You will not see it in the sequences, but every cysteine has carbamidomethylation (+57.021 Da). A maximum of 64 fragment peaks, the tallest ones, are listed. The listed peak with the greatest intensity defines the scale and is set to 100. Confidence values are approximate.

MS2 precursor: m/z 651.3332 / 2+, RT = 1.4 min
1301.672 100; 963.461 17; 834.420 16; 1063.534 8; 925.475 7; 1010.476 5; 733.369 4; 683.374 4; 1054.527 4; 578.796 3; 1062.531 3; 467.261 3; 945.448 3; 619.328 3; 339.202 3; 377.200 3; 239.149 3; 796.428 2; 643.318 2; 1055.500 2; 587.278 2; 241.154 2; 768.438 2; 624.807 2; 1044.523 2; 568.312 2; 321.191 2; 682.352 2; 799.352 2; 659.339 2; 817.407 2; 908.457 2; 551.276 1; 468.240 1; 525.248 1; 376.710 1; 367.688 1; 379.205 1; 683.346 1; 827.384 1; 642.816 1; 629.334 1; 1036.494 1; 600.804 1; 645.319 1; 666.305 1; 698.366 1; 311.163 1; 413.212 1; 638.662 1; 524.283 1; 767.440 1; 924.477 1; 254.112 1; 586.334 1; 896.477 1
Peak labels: y3 at 377.20, y5 at 619.33, y6 at 733.37, y7 at 834.42, y8 at 963.46, y9 at 1062.53, b3 at 339.20, b4 at 468.24, b6 at 683.35, b7 at 796.43, b8 at 925.48, y7-NH3 at 817.41, y8-H2O at 945.45, y9-H2O at 1044.52, b3-H2O at 321.19, b5-H2O at 551.28, b6-NH3 at 666.31, b9-H2O at 1036.49, parent-NH3^2+ at 642.82
Interpretation: (pyro)-QKVETNIEETK [near certain]
Mass error: +0.6 ppm
Explained intensity: 30%
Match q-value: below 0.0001
Protein: Apolipoprotein A-I (LOC113077258, A0A6P6N8U2)
Measured neutral mass: 1300.652 Da
Order taken from the database: Q1-K2, E9-K11

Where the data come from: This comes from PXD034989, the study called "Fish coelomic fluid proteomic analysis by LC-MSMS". The sample was digested using trypsin. The mass spectrometer used for acquisition was timsTOF Pro.